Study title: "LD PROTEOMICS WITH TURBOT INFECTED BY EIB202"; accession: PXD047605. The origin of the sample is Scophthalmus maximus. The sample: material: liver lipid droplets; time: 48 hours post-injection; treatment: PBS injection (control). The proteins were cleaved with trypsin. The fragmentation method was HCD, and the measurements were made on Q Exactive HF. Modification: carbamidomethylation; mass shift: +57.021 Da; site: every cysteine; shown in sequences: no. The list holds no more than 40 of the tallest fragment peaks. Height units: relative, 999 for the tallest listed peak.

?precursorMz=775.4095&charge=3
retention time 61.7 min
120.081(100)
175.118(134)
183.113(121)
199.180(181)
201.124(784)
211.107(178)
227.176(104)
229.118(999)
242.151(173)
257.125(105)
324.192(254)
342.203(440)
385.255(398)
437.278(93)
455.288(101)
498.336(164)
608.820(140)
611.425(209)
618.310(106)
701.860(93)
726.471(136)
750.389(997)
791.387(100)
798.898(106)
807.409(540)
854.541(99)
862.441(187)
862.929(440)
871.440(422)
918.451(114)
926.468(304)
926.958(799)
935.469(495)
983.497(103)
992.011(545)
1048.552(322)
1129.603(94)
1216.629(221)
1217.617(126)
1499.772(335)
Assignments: 175.118 is y1 | 385.255 is y3 | 498.336 is y4 | 611.425 is y5 | 854.541 is y7 | 1129.603 is y9 | 1216.629 is y10 | 608.820 is y10(2+) | 701.860 is y11(2+) | 1499.772 is y12 | 750.389 is y12(2+) | 807.409 is y13(2+) | 871.440 is y14(2+) | 935.469 is y15(2+) | 992.011 is y16(2+) | 1048.552 is y17(2+) | 229.118 is b2 | 342.203 is b3 | 455.288 is b4 | 798.898 is y13-NH3(2+) | 862.441 is y14-H2O(2+) | 862.929 is y14-NH3(2+) | 926.468 is y15-H2O(2+) | 926.958 is y15-NH3(2+) | 983.497 is y16-NH3(2+) | 211.107 is b2-H2O | 324.192 is b3-H2O | 437.278 is b4-H2O | 201.124 is a2 | 199.180 is int. LL-CO | 227.176 is int. LL | 242.151 is int. LQ | 257.125 is int. QQ
First choice: EVLLQQNPWSCDKDILPLR 0.99
Intensity explained: 93%
Precursor neutral mass: 2323.207 Da
Order taken from the database: E1-V2, C11-D12, K13-D14, P17-L18